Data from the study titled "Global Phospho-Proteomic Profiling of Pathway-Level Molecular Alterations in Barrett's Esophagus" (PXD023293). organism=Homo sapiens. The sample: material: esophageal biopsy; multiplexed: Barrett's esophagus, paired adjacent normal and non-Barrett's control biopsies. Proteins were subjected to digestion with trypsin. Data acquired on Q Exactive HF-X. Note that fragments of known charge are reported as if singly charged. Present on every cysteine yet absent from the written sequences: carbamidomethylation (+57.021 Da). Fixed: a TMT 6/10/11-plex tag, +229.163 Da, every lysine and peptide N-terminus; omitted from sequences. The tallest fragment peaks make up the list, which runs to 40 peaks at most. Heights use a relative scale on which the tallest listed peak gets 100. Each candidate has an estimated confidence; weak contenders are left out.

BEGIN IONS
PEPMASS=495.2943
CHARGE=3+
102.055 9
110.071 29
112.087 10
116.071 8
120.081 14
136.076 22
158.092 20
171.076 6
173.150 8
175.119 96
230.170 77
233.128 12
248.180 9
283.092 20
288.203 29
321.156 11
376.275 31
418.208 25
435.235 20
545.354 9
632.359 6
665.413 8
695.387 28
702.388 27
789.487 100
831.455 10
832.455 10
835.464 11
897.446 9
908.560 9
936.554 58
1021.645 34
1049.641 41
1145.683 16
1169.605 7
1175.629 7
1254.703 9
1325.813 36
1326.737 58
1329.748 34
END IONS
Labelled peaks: immonium R-NH3 = 112.09, immonium F = 120.08, immonium Y = 136.08, y1-NH3 = 158.09, y1 = 175.12, intact tag = 230.17, y2-NH3 = 321.16, y3-NH3 = 418.21, y3 = 435.24, y5 = 695.39, b3 = 789.49, y7 = 897.45, a4 = 908.56, b4 = 936.55, a5 = 1021.65, b5 = 1049.64
Best match: KSDFIPYR - almost certain, 99%
Modifications: only the fixed ones | Formula: C64[13C]8H112N14[15N]2O17 | Theoretical neutral mass: 1482.8600 Da | Bond coverage: 5 of 7 | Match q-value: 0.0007 | Source protein: Kinesin-like protein KIF1C (KIF1C, O43896) | Position in protein: 294-301 | Taxon: Homo sapiens | Observed mass: 1482.861 Da | Stretches of unproven order: S2-D3, P6-Y7